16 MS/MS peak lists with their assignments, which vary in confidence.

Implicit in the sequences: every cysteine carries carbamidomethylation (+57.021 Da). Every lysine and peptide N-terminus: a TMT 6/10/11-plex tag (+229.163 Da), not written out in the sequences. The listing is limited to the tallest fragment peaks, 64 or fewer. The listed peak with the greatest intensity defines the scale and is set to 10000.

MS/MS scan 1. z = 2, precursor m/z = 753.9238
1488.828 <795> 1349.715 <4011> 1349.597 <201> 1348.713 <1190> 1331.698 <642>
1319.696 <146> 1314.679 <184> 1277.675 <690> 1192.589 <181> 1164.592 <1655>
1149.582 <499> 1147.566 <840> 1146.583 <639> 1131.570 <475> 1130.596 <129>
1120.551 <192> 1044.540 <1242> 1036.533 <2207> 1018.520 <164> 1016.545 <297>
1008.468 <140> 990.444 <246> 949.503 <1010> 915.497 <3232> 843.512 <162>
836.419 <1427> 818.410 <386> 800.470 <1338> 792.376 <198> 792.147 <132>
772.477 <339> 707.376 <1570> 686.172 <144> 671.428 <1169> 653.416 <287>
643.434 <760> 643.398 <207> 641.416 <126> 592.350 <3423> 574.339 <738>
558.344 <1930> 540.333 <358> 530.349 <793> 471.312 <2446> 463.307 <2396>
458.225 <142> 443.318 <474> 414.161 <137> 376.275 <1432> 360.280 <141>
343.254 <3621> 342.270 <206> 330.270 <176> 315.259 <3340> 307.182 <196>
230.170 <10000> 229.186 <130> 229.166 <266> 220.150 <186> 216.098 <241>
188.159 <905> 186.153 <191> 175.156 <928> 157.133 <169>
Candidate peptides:
- IQSLEDESK: almost certain
Elemental formula: C59[13C]8H113N13[15N]2O23
Calculated mass: 1505.8343 Da
Precursor mass error: -0.8 ppm
Cleavages seen: 8 of 8
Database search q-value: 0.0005
Order taken from the database: none
What each peak is: int. QS (216.098); intact tag (230.170); a1 (315.259); b1 (343.254); y1 (376.275); a2 (443.318); int. QSLE (458.225); y2 (463.307); b2 (471.312); a3 (530.349); b3-H2O (540.333); b3 (558.344); y3-H2O (574.339); y3 (592.350); a4 (643.434); b4-H2O (653.416); b4 (671.428); y4 (707.376); a5 (772.477); b5 (800.470); y5-H2O (818.410); y5 (836.419); b6 (915.497); y6 (949.503); a7 (1016.545); y7-H2O (1018.520); y7 (1036.533); b7 (1044.540); b8 (1131.570); y8-H2O (1146.583); y8-NH3 (1147.566); y8 (1164.592)

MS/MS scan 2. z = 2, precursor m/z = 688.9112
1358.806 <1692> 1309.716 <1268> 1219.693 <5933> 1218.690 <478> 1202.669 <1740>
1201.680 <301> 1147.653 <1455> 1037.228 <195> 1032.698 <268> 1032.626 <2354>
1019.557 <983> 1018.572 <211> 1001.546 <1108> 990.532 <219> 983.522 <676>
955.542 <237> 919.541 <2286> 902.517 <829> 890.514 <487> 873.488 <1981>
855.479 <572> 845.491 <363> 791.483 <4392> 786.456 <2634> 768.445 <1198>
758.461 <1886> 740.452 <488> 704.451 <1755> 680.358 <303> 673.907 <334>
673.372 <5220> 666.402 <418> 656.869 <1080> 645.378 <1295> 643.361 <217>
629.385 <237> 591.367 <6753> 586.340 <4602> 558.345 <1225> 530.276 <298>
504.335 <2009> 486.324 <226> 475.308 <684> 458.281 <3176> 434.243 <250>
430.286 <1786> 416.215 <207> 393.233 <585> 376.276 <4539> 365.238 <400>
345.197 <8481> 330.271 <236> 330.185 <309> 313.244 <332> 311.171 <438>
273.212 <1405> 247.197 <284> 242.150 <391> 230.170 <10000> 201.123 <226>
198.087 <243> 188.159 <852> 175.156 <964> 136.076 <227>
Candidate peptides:
- DLQSISQK: almost certain
Elemental formula: C54[13C]8H107N13[15N]2O19
Calculated mass: 1375.8077 Da
Precursor mass error: +0.1 ppm
Cleavages seen: 7 of 7
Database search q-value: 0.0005
Order taken from the database: none
What each peak is: int. SI (201.123); intact tag (230.170); int. LQ (242.150); b1 (345.197); y1 (376.276); int. QSIS (416.215); a2 (430.286); b2 (458.281); y2-H2O (486.324); y2 (504.335); a3 (558.345); b3 (586.340); y3 (591.367); a4 (645.378); b4 (673.372); y4 (704.451); a5 (758.461); b5-H2O (768.445); b5 (786.456); y5 (791.483); a6 (845.491); b6-H2O (855.479); b6 (873.488); y6-NH3 (902.517); y6 (919.541); b7 (1001.546); y7 (1032.626)

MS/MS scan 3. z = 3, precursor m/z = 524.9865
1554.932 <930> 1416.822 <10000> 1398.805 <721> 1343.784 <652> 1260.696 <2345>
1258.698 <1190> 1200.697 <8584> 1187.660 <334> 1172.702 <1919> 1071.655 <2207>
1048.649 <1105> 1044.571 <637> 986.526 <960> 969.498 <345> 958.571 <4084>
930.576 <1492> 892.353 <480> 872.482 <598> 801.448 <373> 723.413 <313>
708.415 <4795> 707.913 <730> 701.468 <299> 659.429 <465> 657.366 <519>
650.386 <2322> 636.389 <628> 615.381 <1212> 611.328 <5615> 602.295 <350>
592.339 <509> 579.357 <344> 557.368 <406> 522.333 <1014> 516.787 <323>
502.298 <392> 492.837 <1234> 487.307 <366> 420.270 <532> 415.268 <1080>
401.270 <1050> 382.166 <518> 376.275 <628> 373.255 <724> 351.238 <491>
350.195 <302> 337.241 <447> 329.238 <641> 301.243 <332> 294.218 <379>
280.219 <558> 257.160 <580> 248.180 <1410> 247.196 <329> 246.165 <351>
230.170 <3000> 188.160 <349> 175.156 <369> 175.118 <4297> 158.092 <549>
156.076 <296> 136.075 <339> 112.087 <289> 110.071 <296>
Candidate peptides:
- KNQELEVVR: almost certain
Elemental formula: C63[13C]8H123N17[15N]2O20
Calculated mass: 1571.9401 Da
Precursor mass error: -1.5 ppm
Cleavages seen: 8 of 8
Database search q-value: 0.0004
Order taken from the database: none
What each peak is: imm. R-NH3 (112.087); y1-NH3 (158.092); y1 (175.118); intact tag (230.170); y2-NH3 (257.160); b1++ (294.218); b2++ (351.238); y3 (373.255); b3++ (415.268); y4 (502.298); b6-NH3++ (592.339); y5 (615.381); b7++ (650.386); b2 (701.468); y7 (872.482); a4 (930.576); b4 (958.571); y8-NH3 (969.498); y8 (986.526); b5 (1071.655); a6 (1172.702); b6 (1200.697)

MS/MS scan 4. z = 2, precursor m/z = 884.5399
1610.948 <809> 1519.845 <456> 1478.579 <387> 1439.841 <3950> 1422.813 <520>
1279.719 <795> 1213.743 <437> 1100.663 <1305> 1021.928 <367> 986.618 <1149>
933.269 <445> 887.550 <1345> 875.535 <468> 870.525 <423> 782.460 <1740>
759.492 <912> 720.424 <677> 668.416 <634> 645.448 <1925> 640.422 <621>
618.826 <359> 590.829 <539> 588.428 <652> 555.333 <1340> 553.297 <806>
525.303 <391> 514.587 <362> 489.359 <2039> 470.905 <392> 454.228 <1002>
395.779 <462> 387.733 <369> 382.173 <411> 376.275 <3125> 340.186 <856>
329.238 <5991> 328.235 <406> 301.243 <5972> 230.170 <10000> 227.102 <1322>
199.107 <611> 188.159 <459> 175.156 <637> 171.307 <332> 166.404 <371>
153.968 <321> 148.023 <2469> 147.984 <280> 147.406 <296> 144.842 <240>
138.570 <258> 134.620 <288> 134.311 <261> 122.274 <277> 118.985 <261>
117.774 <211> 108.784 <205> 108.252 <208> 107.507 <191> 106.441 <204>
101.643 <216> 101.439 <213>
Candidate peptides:
- VPELNVQNGVLK: almost certain
Elemental formula: C74[13C]8H140N18[15N]2O22
Calculated mass: 1767.0660 Da
Precursor mass error: -0.4 ppm
Cleavages seen: 10 of 11
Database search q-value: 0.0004
Order taken from the database: P2-E3
What each peak is: int. PE-CO (199.107); int. PE (227.102); intact tag (230.170); a1 (301.243); b1 (329.238); int. PEL (340.186); y1 (376.275); int. PELN (454.228); y2 (489.359); int. PELNV (553.297); b3 (555.333); y3 (588.428); a4 (640.422); y4 (645.448); b4 (668.416); y11++ (720.424); y5 (759.492); b5 (782.460); y6-NH3 (870.525); prec-H2O++ (875.535); y6 (887.550); y7 (986.618); y8 (1100.663); y9 (1213.743); b10 (1279.719); y11-NH3 (1422.813); y11 (1439.841)

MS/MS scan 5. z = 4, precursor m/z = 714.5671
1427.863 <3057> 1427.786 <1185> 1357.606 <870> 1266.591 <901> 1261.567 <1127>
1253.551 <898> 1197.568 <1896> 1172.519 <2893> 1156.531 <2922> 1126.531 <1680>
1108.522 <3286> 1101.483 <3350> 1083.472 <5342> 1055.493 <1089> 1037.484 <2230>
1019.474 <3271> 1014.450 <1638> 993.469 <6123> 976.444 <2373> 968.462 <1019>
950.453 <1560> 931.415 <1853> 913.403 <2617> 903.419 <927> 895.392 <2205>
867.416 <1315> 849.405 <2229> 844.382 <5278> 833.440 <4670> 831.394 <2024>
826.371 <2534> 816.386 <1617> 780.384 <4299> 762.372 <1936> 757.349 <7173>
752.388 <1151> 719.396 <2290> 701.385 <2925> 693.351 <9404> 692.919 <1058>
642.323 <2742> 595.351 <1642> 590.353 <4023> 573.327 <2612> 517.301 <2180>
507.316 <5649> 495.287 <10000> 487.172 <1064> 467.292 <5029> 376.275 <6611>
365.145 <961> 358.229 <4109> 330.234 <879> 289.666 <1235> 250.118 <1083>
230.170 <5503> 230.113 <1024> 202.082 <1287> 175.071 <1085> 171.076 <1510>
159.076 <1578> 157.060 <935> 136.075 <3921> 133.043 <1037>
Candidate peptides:
- QHM[Oxidation]DSSTSAASSSNYCNQM[Oxidation]MK: highly likely
Elemental formula: C107[13C]8H185N31[15N]2O43S4
Calculated mass: 2854.2396 Da
Precursor mass error: -0.1 ppm
Cleavages seen: 9 of 20
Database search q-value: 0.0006
Order taken from the database: T7-A10, S11-M19
What each peak is: imm. C(cam) (133.043); imm. Y (136.075); int. SAA (230.113); intact tag (230.170); a1 (330.234); b1 (358.229); int. SNY (365.145); y1 (376.275); a2 (467.292); b2 (495.287); y2 (507.316); y3-CH4SO (590.353); b3 (642.323); b4-CH4SO (693.351); b4 (757.349); b5-CH4SO (780.384); a5 (816.386); b5-H2O (826.371); b5 (844.382); b6-CH4SO (867.416); a6 (903.419); b6-H2O (913.403); b6 (931.415); b7-CH4SO (968.462); b7-H2O (1014.450); b8-CH4SO (1055.493); b8-H2O (1101.483); b9-CH4SO (1126.531); b9-H2O (1172.519); b10-CH4SO (1197.568); b10 (1261.567)

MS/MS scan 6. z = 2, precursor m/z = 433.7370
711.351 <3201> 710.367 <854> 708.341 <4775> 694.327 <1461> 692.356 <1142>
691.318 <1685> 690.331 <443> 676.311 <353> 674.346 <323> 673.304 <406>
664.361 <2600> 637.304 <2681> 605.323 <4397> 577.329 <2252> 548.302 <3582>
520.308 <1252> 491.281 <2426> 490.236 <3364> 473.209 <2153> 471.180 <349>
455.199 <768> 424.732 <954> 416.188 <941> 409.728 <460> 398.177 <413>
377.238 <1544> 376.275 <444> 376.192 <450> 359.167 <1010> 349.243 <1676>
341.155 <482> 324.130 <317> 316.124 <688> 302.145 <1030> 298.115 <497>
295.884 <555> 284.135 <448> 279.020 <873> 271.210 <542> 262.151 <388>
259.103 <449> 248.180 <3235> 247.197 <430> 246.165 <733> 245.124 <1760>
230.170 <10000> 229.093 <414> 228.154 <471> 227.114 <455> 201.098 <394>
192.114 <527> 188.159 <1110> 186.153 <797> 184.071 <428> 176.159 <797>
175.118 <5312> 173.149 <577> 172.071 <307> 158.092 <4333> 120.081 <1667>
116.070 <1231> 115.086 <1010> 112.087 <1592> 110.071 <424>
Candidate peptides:
- GGFGGSR: more likely than not
What each peak is: imm. R-NH3 (112.087); imm. F (120.081); y1-NH3 (158.092); y1 (175.118); intact tag (230.170); y2-NH3 (245.124); y2 (262.151); y3-NH3 (302.145); y4-NH3 (359.167); y4 (376.192); prec-H2O++ (424.732); b3 (491.281); a4 (520.308); b4 (548.302); a5 (577.329); b5 (605.323); a6 (664.361); b6-H2O (674.346); b6 (692.356)

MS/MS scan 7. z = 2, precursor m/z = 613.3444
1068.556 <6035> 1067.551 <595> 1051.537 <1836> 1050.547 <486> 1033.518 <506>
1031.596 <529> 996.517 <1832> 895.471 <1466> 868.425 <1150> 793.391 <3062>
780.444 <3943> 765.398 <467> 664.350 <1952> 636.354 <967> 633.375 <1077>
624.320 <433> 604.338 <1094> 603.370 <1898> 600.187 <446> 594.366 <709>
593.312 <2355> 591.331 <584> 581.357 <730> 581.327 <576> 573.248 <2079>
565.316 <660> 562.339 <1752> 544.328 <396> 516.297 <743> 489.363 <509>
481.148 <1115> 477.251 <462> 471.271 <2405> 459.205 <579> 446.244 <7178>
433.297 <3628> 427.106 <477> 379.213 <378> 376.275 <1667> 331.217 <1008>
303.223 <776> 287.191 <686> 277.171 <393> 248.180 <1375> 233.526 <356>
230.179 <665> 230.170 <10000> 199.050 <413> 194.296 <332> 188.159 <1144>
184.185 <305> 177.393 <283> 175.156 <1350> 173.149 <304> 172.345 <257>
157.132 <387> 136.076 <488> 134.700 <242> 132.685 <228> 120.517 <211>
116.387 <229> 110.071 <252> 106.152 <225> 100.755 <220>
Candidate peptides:
- TDFAEGK: almost certain
Elemental formula: C49[13C]8H90N10[15N]2O17
Calculated mass: 1224.6756 Da
Precursor mass error: -1.1 ppm
Cleavages seen: 6 of 6
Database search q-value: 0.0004
Order taken from the database: none
What each peak is: intact tag (230.170); a1 (303.223); b1 (331.217); y1 (376.275); y2 (433.297); b2 (446.244); y3-H2O (544.328); y3 (562.339); a3 (565.316); b3 (593.312); prec-H2O++ (604.338); y4 (633.375); a4 (636.354); b4 (664.350); a5 (765.398); y5 (780.444); b5 (793.391); y6 (895.471)

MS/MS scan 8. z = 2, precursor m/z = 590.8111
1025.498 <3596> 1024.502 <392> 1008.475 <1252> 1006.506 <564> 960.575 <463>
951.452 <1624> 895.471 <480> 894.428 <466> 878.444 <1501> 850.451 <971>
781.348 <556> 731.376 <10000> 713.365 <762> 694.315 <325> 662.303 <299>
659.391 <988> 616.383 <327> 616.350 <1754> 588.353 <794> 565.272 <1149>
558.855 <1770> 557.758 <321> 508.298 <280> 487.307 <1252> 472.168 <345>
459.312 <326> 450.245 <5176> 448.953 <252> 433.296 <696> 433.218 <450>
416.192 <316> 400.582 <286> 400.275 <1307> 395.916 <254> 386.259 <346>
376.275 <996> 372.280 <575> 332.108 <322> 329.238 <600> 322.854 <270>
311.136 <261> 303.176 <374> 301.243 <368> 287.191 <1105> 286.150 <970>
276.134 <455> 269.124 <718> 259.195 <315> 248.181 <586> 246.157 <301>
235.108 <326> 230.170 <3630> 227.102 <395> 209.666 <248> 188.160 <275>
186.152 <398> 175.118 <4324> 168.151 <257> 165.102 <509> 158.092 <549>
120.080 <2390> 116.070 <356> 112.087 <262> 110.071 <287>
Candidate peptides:
- GLSEDFQR: almost certain
Elemental formula: C48[13C]4H82N13[15N]O17
Calculated mass: 1179.6087 Da
Precursor mass error: -0.9 ppm
Cleavages seen: 7 of 7
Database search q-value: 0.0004
Order taken from the database: none
What each peak is: imm. R-NH3 (112.087); imm. F (120.080); y1-NH3 (158.092); y1 (175.118); intact tag (230.170); a1 (259.195); int. FQ (276.134); y2-NH3 (286.150); b1 (287.191); y2 (303.176); int. SED (332.108); a2 (372.280); b2 (400.275); y3-NH3 (433.218); y3 (450.245); a3 (459.312); b3 (487.307); y4 (565.272); a4 (588.353); b4 (616.350); y5 (694.315); b5-H2O (713.365); b5 (731.376); y6 (781.348); a6 (850.451); b6 (878.444); y7 (894.428); b7 (1006.506)

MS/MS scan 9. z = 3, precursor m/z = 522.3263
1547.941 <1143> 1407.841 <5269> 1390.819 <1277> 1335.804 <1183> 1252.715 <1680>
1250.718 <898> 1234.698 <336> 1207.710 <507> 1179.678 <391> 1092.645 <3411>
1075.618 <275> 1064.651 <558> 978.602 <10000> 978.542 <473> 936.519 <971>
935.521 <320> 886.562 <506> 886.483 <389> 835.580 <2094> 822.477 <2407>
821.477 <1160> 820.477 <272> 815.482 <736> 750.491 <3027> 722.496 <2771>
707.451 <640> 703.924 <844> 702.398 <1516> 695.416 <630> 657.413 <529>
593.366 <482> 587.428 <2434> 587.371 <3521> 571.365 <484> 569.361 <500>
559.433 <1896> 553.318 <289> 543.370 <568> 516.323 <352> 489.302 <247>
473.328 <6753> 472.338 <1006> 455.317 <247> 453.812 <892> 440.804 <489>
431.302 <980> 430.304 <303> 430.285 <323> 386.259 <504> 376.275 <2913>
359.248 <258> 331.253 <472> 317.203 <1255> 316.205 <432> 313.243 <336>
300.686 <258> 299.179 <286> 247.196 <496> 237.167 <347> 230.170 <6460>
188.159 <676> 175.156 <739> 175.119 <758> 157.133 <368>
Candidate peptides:
- KYIDNPK: almost certain
Elemental formula: C64[13C]12H124N13[15N]3O18
Calculated mass: 1563.9593 Da
Precursor mass error: -1.4 ppm
Cleavages seen: 6 of 6
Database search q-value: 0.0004
Order taken from the database: none
What each peak is: intact tag (230.170); y2++ (237.167); y1-NH3 (359.248); y1 (376.275); y2-H2O (455.317); y2 (473.328); prec-H2O+++ (516.323); a1 (559.433); y3-H2O (569.361); y3 (587.371); b1 (587.428); y4 (702.398); a2 (722.496); b2 (750.491); y5 (815.482); a3 (835.580); y6 (978.542); b4 (978.602); a5 (1064.651); b5-NH3 (1075.618); b5 (1092.645)

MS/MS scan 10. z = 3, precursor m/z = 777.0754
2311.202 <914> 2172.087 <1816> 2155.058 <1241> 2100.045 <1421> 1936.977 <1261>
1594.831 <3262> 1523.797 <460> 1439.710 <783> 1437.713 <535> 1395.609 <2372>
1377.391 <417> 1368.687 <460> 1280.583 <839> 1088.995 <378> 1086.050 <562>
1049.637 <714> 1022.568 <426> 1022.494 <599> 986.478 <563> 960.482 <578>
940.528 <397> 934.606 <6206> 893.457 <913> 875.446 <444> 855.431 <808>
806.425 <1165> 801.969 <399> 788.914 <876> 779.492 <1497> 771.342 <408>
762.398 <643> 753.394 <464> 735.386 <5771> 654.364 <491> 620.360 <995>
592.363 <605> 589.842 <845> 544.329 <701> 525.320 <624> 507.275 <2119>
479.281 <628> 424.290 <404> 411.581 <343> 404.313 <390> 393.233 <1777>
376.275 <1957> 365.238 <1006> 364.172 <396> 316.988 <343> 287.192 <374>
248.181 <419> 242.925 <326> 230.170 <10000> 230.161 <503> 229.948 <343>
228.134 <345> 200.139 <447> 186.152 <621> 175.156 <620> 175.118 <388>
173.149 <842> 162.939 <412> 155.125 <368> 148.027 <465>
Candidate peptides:
- YNLDASEEEDSNKK: almost certain
Elemental formula: C91[13C]12H164N21[15N]3O36
Calculated mass: 2328.2054 Da
Precursor mass error: -0.4 ppm
Cleavages seen: 12 of 13
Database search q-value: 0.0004
Order taken from the database: N12-K13
What each peak is: int. NL-CO (200.139); int. NL (228.134); intact tag (230.170); a1 (365.238); y1 (376.275); b1 (393.233); y3++ (424.290); a2 (479.281); b2 (507.275); y5++ (525.320); y6++ (589.842); a3 (592.363); b3 (620.360); y7++ (654.364); b4 (735.386); y9-H2O++ (753.394); y9++ (762.398); y10-H2O++ (788.914); b5 (806.425); y11++ (855.431); b6-H2O (875.446); b6 (893.457); y4 (934.606); y13-NH3++ (960.482); b7 (1022.494); y5 (1049.637); b9 (1280.583); b10 (1395.609); y9 (1523.797); y10 (1594.831); y13 (1936.977)

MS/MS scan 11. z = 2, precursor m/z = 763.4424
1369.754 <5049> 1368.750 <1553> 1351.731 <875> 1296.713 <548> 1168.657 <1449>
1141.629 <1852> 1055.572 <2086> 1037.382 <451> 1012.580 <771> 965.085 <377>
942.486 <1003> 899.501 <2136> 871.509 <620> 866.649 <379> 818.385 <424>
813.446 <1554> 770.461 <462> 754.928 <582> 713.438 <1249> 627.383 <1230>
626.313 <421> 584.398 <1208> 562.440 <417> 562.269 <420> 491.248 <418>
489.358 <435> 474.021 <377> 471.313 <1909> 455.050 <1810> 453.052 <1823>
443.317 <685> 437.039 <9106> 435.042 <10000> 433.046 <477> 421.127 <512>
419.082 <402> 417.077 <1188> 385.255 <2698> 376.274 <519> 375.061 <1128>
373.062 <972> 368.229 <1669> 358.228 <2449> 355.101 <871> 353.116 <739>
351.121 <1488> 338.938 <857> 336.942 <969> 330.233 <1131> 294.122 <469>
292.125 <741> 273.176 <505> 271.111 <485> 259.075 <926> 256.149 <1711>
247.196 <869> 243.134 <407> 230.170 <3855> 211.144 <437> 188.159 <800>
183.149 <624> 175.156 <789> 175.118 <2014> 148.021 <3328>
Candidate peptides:
- QLLEGELEPLR: almost certain
Elemental formula: C65[13C]4H117N16[15N]O21
Calculated mass: 1524.8714 Da
Precursor mass error: -0.8 ppm
Cleavages seen: 9 of 10
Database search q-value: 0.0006
Order taken from the database: P9-L10
What each peak is: y1 (175.118); intact tag (230.170); a1 (330.233); b1 (358.228); y3-NH3 (368.229); y3 (385.255); a2 (443.317); b2 (471.313); b3 (584.398); y5 (627.383); b4 (713.438); prec-NH3++ (754.928); b5 (770.461); y7 (813.446); a6 (871.509); b6 (899.501); y8 (942.486); b7 (1012.580); y9 (1055.572); b8 (1141.629); y10 (1168.657)

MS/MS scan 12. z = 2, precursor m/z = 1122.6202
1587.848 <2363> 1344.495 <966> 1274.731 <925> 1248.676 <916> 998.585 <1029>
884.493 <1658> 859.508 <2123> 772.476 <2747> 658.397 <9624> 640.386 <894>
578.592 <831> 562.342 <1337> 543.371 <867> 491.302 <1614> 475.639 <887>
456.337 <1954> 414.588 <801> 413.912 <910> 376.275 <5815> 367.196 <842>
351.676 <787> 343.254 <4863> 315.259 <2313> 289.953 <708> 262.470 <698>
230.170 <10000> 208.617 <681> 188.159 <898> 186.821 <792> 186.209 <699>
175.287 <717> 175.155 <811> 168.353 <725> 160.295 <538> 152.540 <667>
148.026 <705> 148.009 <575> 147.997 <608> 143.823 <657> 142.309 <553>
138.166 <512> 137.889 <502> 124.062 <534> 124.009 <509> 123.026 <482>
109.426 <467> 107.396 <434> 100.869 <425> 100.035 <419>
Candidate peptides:
- LLSDPELSATESPLADK: almost certain
Elemental formula: C93[13C]8H168N20[15N]2O34
Calculated mass: 2243.2302 Da
Precursor mass error: -2.0 ppm
Cleavages seen: 10 of 16
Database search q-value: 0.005
Order taken from the database: P5-E6, L7-E11, P13-L14
What each peak is: intact tag (230.170); a1 (315.259); b1 (343.254); y1 (376.275); b2 (456.337); y2 (491.302); b3 (543.371); y3 (562.342); b4-H2O (640.386); b4 (658.397); y5 (772.476); y6 (859.508); b6 (884.493)

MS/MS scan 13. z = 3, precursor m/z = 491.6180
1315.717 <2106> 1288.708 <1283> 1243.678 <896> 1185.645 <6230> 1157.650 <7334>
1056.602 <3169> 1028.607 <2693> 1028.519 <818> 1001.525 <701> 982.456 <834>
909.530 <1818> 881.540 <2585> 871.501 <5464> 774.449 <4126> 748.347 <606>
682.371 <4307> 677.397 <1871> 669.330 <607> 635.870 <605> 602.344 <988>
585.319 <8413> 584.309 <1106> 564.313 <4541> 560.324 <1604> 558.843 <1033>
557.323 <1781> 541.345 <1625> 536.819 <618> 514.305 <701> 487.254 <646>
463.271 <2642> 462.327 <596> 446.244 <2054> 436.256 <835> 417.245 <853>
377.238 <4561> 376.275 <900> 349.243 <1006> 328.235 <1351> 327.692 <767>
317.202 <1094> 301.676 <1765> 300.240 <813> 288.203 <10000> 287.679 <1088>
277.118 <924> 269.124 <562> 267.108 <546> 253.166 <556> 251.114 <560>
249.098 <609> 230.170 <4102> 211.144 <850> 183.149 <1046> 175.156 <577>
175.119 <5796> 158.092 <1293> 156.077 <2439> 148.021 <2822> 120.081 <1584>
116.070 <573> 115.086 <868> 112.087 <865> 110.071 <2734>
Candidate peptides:
- SERPPIFEIR: almost certain
Elemental formula: C64[13C]4H110N17[15N]O18
Calculated mass: 1471.8350 Da
Precursor mass error: -1.9 ppm
Cleavages seen: 9 of 9
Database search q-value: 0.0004
Order taken from the database: none
What each peak is: imm. R-NH3 (112.087); imm. F (120.081); y1-NH3 (158.092); y1 (175.119); int. PI-CO (183.149); int. PI (211.144); intact tag (230.170); int. FE (277.118); y2 (288.203); b3++ (301.676); b1 (317.202); y3 (417.245); y7++ (436.256); b2 (446.244); int. PIFE (487.254); y8++ (514.305); y4 (564.313); int. PPIFE (584.309); b3-NH3 (585.319); b3 (602.344); y5 (677.397); b4-NH3 (682.371); y6 (774.449); y7 (871.501); a6 (881.540); b6 (909.530); a7 (1028.607); b7 (1056.602); a8 (1157.650); b8 (1185.645)

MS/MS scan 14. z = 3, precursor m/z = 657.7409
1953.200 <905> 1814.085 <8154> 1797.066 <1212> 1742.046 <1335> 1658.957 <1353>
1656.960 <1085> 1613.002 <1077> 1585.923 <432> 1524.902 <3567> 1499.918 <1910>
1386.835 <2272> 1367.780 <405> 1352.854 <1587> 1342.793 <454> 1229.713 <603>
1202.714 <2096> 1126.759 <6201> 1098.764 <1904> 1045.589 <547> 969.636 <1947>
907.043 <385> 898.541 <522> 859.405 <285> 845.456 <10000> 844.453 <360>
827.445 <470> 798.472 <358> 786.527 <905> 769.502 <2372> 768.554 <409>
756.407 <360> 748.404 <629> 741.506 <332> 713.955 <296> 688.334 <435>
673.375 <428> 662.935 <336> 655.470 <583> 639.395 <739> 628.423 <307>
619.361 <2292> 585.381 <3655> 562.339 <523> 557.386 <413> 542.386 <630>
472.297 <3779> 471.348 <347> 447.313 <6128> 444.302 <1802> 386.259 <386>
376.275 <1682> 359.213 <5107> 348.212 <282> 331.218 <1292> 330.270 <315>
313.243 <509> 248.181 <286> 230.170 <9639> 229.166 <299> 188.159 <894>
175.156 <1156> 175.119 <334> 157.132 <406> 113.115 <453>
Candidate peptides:
- EIIALKPEGDAK: almost certain
Elemental formula: C81[13C]12H158N17[15N]3O25
Calculated mass: 1970.2021 Da
Precursor mass error: -0.6 ppm
Cleavages seen: 10 of 11
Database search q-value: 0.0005
Order taken from the database: A4-L5
What each peak is: intact tag (230.170); a1 (331.218); b1 (359.213); y1 (376.275); a2 (444.302); y2 (447.313); int. LK (471.348); b2 (472.297); int. ALK (542.386); a3 (557.386); y3 (562.339); b3 (585.381); y4 (619.361); int. IALK (655.470); a5 (741.506); y5 (748.404); b5 (769.502); b11++ (798.472); y6-H2O (827.445); y6 (845.456); a6 (1098.764); b6 (1126.759); y7 (1202.714); b8 (1352.854); y9 (1386.835); y10 (1499.918); b10 (1524.902); y11 (1613.002)

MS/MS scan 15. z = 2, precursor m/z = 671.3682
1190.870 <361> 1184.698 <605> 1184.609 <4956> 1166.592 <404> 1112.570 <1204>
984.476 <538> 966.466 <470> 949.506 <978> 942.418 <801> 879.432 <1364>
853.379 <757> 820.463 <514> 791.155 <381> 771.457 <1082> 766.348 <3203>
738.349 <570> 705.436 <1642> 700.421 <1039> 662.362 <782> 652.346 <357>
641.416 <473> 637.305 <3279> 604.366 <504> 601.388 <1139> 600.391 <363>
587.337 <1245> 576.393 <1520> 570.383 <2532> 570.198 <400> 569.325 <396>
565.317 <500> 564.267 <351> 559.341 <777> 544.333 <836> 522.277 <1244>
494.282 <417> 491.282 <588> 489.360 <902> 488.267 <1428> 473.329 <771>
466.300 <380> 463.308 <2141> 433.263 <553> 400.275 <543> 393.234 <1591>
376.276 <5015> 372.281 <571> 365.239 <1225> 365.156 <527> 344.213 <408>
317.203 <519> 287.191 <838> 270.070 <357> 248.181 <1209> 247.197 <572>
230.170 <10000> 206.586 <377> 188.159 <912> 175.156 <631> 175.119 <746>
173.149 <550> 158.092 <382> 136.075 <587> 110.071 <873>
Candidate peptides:
- YEDEISK: almost certain
Elemental formula: C54[13C]8H98N10[15N]2O20
Calculated mass: 1340.7229 Da
Precursor mass error: -0.8 ppm
Cleavages seen: 6 of 6
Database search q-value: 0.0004
Order taken from the database: none
What each peak is: imm. Y (136.075); intact tag (230.170); y4-H2O++ (344.213); a1 (365.239); y1 (376.276); b1 (393.234); y2 (463.308); a2 (494.282); b2 (522.277); y3 (576.393); b3 (637.305); prec-H2O++ (662.362); y4 (705.436); a4 (738.349); b4 (766.348); y5 (820.463); b5 (879.432); y6 (949.506); b6 (966.466)

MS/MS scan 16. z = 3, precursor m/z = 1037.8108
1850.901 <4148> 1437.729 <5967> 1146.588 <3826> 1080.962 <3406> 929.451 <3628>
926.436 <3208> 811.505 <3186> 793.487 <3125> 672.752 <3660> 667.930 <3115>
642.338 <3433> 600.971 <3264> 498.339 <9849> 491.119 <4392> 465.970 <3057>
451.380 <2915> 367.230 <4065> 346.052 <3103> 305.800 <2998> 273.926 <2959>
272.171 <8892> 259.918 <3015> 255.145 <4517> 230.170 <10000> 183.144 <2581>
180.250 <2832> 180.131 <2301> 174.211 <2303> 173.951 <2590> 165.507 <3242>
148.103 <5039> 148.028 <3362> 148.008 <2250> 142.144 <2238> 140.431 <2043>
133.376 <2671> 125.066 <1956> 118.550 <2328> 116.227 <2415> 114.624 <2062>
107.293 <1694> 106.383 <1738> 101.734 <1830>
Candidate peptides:
- HSTSATDEGEDGEEPGEGGNDVVDLLPR: highly likely
Elemental formula: C124[13C]4H200N35[15N]O54
Calculated mass: 3110.4115 Da
Precursor mass error: -0.3 ppm
Cleavages seen: 7 of 27
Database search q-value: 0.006
Order taken from the database: S2-S4, A5-D7, E8-E14, P15-D21, V22-D24, P27-R28
What each peak is: intact tag (230.170); y2-NH3 (255.145); y2 (272.171); b1 (367.230); y4 (498.339); b4 (642.338); y7-H2O (793.487); y7 (811.505); b7 (929.451); y14 (1437.729)

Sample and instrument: The sample analysed here came from Mus musculus. The protease here was trypsin. Spectra from Orbitrap Fusion Lumos.